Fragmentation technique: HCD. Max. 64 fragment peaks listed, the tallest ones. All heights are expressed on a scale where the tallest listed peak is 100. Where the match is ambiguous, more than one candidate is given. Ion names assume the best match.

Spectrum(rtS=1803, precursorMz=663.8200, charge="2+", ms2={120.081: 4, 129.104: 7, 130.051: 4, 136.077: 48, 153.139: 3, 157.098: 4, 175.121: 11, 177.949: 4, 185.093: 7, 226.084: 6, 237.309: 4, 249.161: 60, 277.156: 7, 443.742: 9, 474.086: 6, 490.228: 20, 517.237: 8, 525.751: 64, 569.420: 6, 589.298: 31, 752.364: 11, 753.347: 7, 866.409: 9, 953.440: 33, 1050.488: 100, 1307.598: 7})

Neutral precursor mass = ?
1325.625 Da; that is (m/z − 1.00728) times 2.

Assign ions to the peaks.
175.121	y1 +R
490.228	y4 +AED
589.298	y5 +V
752.364	y6 +Y
866.409	y7 +N
953.440	y8 +S
1050.488	y9 +P
525.751	y9(2+)
277.156	b2 +YI
517.237	y9-17(2+)
249.161	a2
157.098	internal-PS-28
185.093	internal-PS
136.077	immonium Y

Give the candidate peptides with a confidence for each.
- YIPSNYVAEDR, 90%

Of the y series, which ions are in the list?
y1, y4, y5, y6, y7, y8 and y9.